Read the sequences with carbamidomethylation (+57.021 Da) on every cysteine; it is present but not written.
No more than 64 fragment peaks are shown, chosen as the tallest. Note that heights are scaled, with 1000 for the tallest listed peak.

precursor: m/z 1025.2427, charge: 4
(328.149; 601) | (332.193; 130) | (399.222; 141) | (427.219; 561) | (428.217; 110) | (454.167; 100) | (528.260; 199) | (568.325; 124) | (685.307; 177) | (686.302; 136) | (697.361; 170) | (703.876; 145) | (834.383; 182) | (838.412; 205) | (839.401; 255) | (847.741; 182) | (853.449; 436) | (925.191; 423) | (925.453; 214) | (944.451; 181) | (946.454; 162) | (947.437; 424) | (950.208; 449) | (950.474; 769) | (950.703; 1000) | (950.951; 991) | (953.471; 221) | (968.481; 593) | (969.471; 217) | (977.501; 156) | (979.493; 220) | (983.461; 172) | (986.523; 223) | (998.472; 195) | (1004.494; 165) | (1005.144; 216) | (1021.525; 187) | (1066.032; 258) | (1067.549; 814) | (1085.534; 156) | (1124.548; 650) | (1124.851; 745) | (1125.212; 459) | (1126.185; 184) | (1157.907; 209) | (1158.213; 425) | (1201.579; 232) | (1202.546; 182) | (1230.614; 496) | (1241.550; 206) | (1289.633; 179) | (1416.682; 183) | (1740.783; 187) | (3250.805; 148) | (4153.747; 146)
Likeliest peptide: (carb)-SRTPEVTCVVVDVSHEDPEVQFKWYVDGVEVHNAK
Reliability: 0.60
Other possibilities: n/a
Measured neutral mass: 4096.942 Da
Peak identities:
| m/z | ion |
|---|---|
| 332.193 | y3 |
| 568.325 | y5 |
| 697.361 | y6 |
| 853.449 | y8 |
| 968.481 | y9 |
| 1067.549 | y10 |
| 1230.614 | y11 |
| 1416.682 | y12 |
| 950.474 | y9-H2O |
| 328.149 | internal TPE |
| 427.219 | internal TPEV |

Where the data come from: This one is from Homo sapiens. Sample details: material: lung tissue; clinical group: lung adenocarcinoma tumor; method: nanoLC-MS/MS, Q Exactive Plus, data-dependent, label-free. MS/MS fragmentation: HCD.